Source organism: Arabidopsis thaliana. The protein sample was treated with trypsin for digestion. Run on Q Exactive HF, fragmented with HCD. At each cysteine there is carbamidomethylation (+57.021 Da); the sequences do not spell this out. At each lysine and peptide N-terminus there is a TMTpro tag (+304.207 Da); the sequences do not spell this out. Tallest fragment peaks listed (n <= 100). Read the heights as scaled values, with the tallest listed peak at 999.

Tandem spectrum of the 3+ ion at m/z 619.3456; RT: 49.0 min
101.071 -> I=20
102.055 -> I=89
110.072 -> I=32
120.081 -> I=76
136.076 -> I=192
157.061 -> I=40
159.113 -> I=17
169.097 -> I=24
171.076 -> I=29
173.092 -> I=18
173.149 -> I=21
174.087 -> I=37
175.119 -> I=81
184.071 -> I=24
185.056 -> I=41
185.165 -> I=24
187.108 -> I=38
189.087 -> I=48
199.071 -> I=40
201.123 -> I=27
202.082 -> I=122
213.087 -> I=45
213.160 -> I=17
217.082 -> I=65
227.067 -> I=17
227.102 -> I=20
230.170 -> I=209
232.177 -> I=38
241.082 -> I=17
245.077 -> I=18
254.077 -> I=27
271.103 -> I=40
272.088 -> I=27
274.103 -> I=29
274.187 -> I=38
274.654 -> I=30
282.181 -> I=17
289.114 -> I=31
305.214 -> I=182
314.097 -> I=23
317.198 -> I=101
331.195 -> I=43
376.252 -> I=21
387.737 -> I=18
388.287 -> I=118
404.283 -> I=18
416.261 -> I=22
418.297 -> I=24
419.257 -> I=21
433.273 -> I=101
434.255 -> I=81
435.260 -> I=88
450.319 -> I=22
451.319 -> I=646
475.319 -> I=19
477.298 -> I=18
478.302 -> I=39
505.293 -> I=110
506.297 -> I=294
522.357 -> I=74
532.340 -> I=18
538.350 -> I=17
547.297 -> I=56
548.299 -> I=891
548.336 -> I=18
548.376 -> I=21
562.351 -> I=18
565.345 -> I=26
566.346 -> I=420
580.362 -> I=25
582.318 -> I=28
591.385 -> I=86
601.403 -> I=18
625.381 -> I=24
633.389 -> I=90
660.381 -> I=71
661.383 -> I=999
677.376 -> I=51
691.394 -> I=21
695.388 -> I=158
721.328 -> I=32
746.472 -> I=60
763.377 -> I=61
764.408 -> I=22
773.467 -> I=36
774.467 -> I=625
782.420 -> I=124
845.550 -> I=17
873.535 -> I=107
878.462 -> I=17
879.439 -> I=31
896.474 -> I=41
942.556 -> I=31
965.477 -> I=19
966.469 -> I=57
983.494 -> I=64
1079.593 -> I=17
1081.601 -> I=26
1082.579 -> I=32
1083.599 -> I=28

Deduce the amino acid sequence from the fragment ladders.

Given a precursor m/z of 619.3456 and a charge of 3+, the neutral mass equals 1855.015 Da.

Start at 19.018 (water plus a proton) and follow the y series from the C-terminus:
y1 451.319: +432.301 = K(+304.21)
y2 566.346: +115.027 = D
y3 695.388: +129.042 = E
y4 782.420: +87.032 = S
y6 983.494: +201.074 = a gap that may be N + S (this step gives no order)
From the last y ion to the whole peptide (MH+): 872.53 = a gap of unknown composition

b series (read from the N-terminus; start 1.007, a proton):
b1 433.273: +432.266 = Q with the terminal +304.21
b2 548.299: +115.026 = D
b3 661.383: +113.084 = L/I
b4 774.467: +113.084 = L/I
b5 873.535: +99.068 = V

So far the sequence reads QDLLV<gap 201.074>SEDK, with masses in place of the unread parts. Any L could be I.

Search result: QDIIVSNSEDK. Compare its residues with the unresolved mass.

201.074: SN, 201.075 by calculation
Total: 1855.018 Da calculated, 1855.015 Da from the precursor.

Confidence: very high
Ion assignments: 451.319 (y1), 566.346 (y2), 695.388 (y3), 782.420 (y4), 983.494 (y6), 433.273 (b1), 548.299 (b2), 661.383 (b3), 774.467 (b4), 873.535 (b5), 548.336 (y2-H2O), 677.376 (y3-H2O), 764.408 (y4-H2O), 879.439 (y5-NH3), 965.477 (y6-H2O), 966.469 (y6-NH3), 942.556 (b6-H2O), 633.389 (a3), 746.472 (a4), 159.113 (internal VS-CO), 169.097 (internal VS-H2O), 174.087 (internal SN-CO), 184.071 (internal SN-H2O), 185.165 (internal IV-CO), 187.108 (internal VS), 189.087 (internal SE-CO), 199.071 (internal SE-H2O), 202.082 (internal SN), 213.160 (internal IV), 217.082 (internal SE), 227.067 (internal ED-H2O), 245.077 (internal ED), 271.103 (internal SNS-H2O), 289.114 (internal SNS), 101.071 (imm Q), 102.055 (imm E), 305.214 (tag ion)